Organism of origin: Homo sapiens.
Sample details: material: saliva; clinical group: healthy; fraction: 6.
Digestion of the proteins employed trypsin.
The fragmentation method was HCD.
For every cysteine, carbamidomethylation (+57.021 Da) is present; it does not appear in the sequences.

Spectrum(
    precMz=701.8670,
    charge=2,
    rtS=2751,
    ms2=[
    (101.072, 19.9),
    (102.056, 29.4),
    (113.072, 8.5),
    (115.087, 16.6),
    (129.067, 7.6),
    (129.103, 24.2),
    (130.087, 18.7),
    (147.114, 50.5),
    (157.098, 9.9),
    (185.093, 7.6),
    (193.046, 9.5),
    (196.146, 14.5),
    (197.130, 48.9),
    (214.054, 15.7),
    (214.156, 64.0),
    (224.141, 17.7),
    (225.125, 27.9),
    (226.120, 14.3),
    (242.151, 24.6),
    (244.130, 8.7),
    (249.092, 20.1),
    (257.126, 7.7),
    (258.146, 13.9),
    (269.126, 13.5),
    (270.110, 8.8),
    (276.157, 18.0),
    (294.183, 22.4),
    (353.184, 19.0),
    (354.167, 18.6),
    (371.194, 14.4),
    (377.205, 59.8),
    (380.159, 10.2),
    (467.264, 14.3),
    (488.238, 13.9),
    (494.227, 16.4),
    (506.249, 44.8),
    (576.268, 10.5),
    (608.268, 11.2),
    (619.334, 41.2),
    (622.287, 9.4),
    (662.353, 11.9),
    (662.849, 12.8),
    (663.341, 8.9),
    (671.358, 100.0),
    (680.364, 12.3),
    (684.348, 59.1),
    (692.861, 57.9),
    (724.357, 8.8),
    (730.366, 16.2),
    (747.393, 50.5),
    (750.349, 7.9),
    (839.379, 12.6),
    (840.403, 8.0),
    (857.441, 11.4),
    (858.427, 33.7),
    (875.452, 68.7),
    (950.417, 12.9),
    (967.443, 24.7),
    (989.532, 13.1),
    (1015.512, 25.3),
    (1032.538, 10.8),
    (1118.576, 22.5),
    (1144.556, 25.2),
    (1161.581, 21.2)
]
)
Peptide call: QLER(+0.98)QQLETEK
Confidence: 99%
Lower-ranked matches: none close
Mods: citrullination on R4
Elemental formula: C58H99N17O23
Calculated mass: 1401.7100 Da
Error: +6.7 ppm
Intensity explained: 58%
Backbone bonds with an ion: 9 of 10
Taxon: Homo sapiens
Measured neutral mass: 1401.719 Da
Order taken from the database: Q1-L2
Labelled peaks:
147.11	y1
276.16	y2
377.21	y3
506.25	y4
619.33	y5
747.39	y6
875.45	y7
1032.54	y8
1161.58	y9
242.15	b2
371.19	b3
129.10	y1-H2O
130.09	y1-NH3
258.15	y2-H2O
488.24	y4-H2O
730.37	y6-NH3
857.44	y7-H2O
858.43	y7-NH3
1015.51	y8-NH3
1144.56	y9-NH3
224.14	b2-H2O
225.13	b2-NH3
353.18	b3-H2O
354.17	b3-NH3
101.07	a1
214.16	a2
692.86	parent-H2O^2
257.13	int QQ
102.06	imm(E)